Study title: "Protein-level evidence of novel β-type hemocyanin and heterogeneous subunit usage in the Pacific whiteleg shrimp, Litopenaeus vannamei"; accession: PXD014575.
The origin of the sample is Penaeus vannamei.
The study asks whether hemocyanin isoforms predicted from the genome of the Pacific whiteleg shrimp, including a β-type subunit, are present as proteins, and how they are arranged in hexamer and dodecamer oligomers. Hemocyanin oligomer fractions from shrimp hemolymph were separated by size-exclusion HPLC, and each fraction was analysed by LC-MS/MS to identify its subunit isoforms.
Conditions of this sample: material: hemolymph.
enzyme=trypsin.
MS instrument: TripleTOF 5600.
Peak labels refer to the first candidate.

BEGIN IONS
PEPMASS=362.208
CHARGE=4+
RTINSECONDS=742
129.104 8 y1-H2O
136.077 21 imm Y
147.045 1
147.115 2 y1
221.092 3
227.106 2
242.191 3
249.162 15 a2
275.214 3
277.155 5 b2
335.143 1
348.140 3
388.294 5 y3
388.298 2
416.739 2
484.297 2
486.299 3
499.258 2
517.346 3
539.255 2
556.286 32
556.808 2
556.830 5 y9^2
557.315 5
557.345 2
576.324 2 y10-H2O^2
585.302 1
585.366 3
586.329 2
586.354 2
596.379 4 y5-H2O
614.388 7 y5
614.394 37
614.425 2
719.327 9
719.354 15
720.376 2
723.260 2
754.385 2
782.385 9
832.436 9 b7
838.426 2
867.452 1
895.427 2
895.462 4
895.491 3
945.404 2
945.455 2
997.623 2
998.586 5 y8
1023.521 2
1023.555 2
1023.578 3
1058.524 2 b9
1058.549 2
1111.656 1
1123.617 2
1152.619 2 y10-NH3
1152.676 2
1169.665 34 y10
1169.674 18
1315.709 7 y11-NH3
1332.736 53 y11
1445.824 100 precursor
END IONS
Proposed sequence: IYGNIRDPELKK (prob. 99%)
Modifications: none | Elemental formula: C65H108N18O19 | Theoretical neutral mass: 1444.8038 Da | Matched intensity: 58% | Bonds covered: 7 of 11 | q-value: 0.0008 | Protein: Hemocyanin (C7M84_018725, A0A3R7P7W3) | Position in protein: 35-46 | Species: Penaeus vannamei | Stretches of unproven order: I5-D7, P8-E9, L10-K11